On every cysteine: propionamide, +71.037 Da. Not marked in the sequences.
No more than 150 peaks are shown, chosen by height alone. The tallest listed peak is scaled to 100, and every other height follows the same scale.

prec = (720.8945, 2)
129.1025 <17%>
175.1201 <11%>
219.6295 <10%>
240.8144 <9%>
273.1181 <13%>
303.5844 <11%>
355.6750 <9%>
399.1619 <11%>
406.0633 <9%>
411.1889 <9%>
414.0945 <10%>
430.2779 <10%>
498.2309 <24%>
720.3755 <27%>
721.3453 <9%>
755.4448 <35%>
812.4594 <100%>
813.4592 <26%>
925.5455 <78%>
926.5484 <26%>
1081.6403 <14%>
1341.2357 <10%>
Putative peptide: GSAGSGVIGPVEAAIR
Certainty: 90%
Alternative assignments: nothing close
Modified residues: none; Chemical formula: C61H105N19O21; Mass error: +0.8 ppm; Matched intensity: 73%; Backbone bonds with an ion: 7 of 15; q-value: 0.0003; Residues the ladder does not order: G1-G4, G6-V7, P10-E12, A13-I15
Annotation:
812.46,y8
925.55,y9
755.44,y7
813.46,y8 13C
926.55,y9 13C
498.23,b7-H2O
1081.64,y11
273.12,b4
399.16,b6-H2O
175.12,y1
430.28,y4

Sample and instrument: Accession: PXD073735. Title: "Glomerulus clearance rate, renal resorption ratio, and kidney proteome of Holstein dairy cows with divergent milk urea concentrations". Sample origin: Bos taurus. The sample: strain: German Holstein; material: kidney cortex and medulla; medium: total mixed ration, 15% crude protein. The peptides result from digestion with trypsin. The instrument was Q Exactive HF.